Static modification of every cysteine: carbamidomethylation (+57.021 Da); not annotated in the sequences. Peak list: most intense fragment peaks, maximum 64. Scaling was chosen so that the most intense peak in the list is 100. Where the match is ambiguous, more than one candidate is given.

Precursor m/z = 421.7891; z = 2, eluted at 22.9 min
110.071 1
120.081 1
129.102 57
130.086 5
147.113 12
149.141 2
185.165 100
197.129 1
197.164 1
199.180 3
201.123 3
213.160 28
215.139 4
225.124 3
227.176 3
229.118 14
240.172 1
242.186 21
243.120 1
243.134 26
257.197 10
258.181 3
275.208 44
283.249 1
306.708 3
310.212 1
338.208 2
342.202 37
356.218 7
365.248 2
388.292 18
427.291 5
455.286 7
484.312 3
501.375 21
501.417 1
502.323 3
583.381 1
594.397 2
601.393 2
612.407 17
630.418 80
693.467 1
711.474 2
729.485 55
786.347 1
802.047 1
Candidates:
#1 LLDIIKK, 0.50
#2 LLDLLKK, 0.50
Peak labels for the leading candidate:
129.102  y1-H2O
130.086  y1-NH3
147.113  y1
199.180  a2
227.176  b2
257.197  y2-H2O
258.181  y2-NH3
275.208  y2
342.202  b3
365.248  y6++
388.292  y3
427.291  a4
455.286  b4
501.375  y4
711.474  y6-H2O
729.485  y6

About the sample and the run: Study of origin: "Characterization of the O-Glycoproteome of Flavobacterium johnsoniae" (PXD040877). Species sampled: Flavobacterium johnsoniae UW101. The sample: strain: UW101; extract: SDS-PAGE gel bands, trypsin digest. The enzyme used for digestion was trypsin. Spectra from Orbitrap Fusion Lumos.